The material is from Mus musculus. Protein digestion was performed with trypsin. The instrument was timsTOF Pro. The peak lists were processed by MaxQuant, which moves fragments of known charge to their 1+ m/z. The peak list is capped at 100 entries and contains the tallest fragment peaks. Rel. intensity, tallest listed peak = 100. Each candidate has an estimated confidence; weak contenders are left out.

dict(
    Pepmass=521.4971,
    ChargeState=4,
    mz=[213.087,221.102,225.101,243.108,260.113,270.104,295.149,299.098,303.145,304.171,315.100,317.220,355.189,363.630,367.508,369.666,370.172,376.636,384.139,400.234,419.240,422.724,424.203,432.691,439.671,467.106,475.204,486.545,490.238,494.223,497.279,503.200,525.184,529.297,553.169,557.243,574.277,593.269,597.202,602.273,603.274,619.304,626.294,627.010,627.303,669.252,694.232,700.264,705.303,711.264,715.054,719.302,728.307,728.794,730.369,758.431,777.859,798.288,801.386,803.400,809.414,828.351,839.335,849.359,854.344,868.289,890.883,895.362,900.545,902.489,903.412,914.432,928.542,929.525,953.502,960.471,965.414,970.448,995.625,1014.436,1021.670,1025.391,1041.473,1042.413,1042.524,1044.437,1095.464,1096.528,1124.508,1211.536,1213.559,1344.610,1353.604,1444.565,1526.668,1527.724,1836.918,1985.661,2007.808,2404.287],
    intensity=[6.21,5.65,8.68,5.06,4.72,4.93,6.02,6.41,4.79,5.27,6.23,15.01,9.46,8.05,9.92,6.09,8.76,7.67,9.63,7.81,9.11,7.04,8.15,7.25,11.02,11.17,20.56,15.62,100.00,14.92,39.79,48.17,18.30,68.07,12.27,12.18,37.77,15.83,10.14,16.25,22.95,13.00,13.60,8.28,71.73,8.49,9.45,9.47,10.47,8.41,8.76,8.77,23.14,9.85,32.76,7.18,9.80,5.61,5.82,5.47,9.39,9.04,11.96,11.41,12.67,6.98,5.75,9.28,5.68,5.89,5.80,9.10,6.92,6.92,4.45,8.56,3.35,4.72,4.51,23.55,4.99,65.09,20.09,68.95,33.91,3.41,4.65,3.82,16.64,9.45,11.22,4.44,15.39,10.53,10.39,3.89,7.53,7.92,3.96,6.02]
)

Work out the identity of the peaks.
317.22 [y3 +GIK]; 529.30 [y5 +PD]; 1096.53 [y10]; 1353.60 [y12 +PC[+57.0215]]; 503.20 [b4]; 602.27 [b5 +V]; 730.37 [b6 +K]; 494.22 [b8^2+ +PC[+57.0215]]; 1124.51 [b9 +H]; 1211.54 [b10 +S]; 728.31 [b12^2+ +DE]; 809.41 [b7-H2O]; 719.30 [b12-H2O^2+]; 475.20 [a4]; 574.28 [a5]

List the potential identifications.
RDC[+57.0215]AVKPC[+57.0215]HSDEVPDGIK
Assignment confidence: confident
Close rivals: -

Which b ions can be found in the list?
b4, b5, b6, b8, b9, b10 and b12.

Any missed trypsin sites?
n = 1; after R1.

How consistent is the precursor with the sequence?
Since the calculated m/z is 521.4978, the error works out to -1.4 ppm.

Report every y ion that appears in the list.
y3, y5, y10 and y12.